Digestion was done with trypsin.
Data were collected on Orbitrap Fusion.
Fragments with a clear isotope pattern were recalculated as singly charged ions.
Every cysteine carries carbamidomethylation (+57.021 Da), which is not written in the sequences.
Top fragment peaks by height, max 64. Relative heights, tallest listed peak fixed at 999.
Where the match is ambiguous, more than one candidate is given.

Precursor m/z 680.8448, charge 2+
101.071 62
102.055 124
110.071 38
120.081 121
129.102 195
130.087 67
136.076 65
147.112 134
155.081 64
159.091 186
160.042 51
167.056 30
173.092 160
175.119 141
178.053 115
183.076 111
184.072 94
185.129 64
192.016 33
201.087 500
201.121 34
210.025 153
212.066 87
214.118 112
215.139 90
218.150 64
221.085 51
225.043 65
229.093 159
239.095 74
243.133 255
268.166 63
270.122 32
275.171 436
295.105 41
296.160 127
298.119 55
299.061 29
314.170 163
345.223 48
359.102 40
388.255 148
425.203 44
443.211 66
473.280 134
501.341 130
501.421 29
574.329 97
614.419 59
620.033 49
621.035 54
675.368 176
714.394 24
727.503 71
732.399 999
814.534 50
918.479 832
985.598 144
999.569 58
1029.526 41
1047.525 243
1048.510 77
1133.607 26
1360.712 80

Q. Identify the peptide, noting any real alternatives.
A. EALEWGTTGAGLR
Posterior probability: 99%

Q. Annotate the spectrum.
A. 102.055 [a1+], 159.091 [Imm-W], 173.092 [a2+], 175.119 [y1+], 183.076 [b2-H2O+], 185.129 [internal AL], 201.087 [b2+], 215.139 [internal LE-CO], 243.133 [internal LE], 296.160 [b3-H2O+], 314.170 [b3+], 345.223 [y3+], 425.203 [b4-H2O+], 443.211 [b4+], 473.280 [y5+], 574.329 [y6+], 675.368 [y7+], 714.394 [y8-H2O+], 732.399 [y8+], 918.479 [y9+], 1029.526 [y10-H2O+], 1047.525 [y10+]

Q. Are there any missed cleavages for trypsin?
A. There are none.

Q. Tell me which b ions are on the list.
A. b2, b3 and b4.

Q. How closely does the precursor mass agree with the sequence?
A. The expected m/z is 680.8464, making the error -2.4 ppm.

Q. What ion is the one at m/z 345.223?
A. The signal at m/z 345.223 corresponds to y3+, namely the last 3 residues (GLR), charge 1+.